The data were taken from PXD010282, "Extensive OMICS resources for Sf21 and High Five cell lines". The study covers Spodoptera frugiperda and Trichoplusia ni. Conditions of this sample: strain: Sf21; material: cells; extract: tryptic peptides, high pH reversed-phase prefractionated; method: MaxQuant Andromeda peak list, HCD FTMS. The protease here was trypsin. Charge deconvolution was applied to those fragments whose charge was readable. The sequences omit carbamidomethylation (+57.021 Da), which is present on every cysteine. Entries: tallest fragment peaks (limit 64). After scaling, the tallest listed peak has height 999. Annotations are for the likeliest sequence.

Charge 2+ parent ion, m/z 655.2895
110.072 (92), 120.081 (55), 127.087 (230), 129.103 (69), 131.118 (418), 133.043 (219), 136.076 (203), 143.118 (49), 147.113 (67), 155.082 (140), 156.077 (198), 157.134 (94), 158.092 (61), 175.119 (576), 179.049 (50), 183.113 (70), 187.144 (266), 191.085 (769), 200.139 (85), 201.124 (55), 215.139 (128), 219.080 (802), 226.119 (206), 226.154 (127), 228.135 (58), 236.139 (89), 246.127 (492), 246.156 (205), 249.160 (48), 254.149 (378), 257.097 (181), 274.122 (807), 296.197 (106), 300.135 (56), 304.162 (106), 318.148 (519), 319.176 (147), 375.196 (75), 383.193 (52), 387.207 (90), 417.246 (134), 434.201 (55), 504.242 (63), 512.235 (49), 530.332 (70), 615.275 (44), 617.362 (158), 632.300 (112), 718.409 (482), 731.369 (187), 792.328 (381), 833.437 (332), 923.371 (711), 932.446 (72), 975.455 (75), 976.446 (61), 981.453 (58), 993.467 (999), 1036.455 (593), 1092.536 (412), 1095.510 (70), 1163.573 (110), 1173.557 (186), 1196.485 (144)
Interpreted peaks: immonium C(cam) = 133.043, y1-NH3 = 158.092, y1 = 175.119, a2 = 246.127, y2 = 246.156, b2 = 274.122, y3 = 375.196, b3 = 387.207, y4 = 504.242, y5-NH3 = 615.275, y5 = 632.300, y6 = 792.328, y7 = 923.371, y8 = 1036.455, y9 = 1196.485
Leading candidate: ICIMCQEEAR - 99%
PTMs: only the fixed ones; Chemical formula: C51H88N16O18S3; Calculated monoisotopic mass: 1308.5625 Da; Cleavages seen: 9 of 9; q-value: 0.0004